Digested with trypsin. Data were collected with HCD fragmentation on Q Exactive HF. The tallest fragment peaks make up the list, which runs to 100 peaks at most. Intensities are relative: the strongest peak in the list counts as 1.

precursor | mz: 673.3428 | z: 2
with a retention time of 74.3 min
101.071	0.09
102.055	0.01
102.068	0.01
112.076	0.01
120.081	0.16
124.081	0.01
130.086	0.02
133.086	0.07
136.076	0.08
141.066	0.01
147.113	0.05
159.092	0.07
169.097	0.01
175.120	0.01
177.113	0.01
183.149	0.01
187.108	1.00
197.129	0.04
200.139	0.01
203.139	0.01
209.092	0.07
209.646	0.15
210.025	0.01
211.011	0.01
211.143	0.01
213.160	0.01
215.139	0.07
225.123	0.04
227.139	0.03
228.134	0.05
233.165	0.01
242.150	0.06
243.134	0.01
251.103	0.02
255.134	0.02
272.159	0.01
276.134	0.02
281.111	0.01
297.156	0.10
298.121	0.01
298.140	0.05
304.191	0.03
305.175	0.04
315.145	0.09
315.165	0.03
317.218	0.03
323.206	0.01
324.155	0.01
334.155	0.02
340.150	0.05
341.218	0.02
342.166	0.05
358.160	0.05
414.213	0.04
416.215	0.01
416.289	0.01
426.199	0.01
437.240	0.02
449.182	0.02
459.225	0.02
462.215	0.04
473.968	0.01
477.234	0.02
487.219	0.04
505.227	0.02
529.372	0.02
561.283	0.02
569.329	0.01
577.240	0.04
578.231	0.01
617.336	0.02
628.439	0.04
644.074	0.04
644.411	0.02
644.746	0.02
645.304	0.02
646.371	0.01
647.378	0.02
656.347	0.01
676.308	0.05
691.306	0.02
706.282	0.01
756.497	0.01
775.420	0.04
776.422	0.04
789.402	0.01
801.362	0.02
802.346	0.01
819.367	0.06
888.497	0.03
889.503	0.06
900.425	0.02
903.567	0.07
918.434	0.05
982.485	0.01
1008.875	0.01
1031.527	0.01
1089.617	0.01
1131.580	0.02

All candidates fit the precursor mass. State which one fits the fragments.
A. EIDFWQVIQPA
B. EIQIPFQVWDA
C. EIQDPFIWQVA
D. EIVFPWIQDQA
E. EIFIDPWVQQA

Candidate A, EIDFWQVIQPA. Totals of matched b and y ions: 9 for A, 1 for B, 1 for C, 1 for D and 1 for E.

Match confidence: confident
Identified fragments:
* 101.071 = imm(Q)
* 102.055 = a1
* 120.081 = imm(F)
* 159.092 = imm(W)
* 169.097 = y2-H2O
* 187.108 = y2
* 200.139 = internal QV-CO
* 213.160 = internal VI
* 215.139 = a2
* 225.123 = b2-H2O
* 228.134 = internal QV
* 242.150 = internal IQ
* 243.134 = b2
* 297.156 = y3-H2O
* 298.140 = y3-NH3
* 315.145 = internal WQ
* 315.165 = y3
* 334.155 = internal FW
* 340.150 = b3-H2O
* 341.218 = internal QVI
* 358.160 = b3
* 414.213 = internal WQV
* 449.182 = internal DFW
* 462.215 = internal FWQ
* 477.234 = a4
* 487.219 = b4-H2O
* 505.227 = b4
* 561.283 = internal FWQV
* 577.240 = internal DFWQ
* 691.306 = b5
* 801.362 = b6-H2O
* 802.346 = b6-NH3
* 819.367 = b6
* 900.425 = b7-H2O
* 918.434 = b7
* 1031.527 = b8